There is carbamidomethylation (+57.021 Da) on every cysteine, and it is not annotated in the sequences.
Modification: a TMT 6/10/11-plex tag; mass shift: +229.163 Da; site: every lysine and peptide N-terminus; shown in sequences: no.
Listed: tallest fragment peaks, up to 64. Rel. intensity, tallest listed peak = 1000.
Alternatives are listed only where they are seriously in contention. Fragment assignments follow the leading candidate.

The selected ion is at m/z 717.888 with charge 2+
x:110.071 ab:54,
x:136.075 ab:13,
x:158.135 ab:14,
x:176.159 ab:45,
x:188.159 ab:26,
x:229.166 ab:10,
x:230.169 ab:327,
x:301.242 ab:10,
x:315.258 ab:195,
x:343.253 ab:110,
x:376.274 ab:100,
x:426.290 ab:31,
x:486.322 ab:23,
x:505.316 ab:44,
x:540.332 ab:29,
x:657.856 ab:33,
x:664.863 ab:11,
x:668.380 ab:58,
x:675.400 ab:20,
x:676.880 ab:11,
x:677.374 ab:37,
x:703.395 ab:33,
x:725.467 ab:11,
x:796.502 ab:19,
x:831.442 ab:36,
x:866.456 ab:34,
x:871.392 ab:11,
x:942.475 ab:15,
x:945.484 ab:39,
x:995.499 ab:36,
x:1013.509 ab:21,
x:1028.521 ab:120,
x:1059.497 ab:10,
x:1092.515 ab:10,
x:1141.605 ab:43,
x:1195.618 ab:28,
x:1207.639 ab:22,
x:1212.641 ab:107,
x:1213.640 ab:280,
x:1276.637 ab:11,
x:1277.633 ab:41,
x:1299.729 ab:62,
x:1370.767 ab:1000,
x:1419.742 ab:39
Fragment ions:
y1: 376.274
y2: 505.316
y3: 668.380
y4: 831.442
y5: 945.484
y6: 1092.515
b1: 343.253
b6: 1059.497
y6-CH4SO: 1028.521
b2-CH4SO: 426.290
b3-CH4SO: 540.332
b4-CH4SO: 703.395
b5-CH4SO: 866.456
b6-CH4SO: 995.499
a1: 315.258
imm(Y): 136.075
whole tag: 230.169
Peptide candidates:
* IM[Oxidation]NYYEK: 99%
Modified residues: oxidation on M2 | Molecular formula: C60[13C]8H105N11[15N]2O18S | Theoretical neutral mass: 1433.7630 Da | Share of listed intensity explained: 38% | Bond coverage: 6 of 6 | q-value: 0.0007 | Protein match: V-type proton ATPase subunit E (NEMVEDRAFT_v1g237075, A7SAS6) | Residues the ladder does not order: none

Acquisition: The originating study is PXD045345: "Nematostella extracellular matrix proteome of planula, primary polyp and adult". In terms of species, the sample is from Nematostella vectensis. Conditions of this sample: material: decellularized mesoglea (extracellular matrix). The protease used was trypsin. Data acquired on Q Exactive.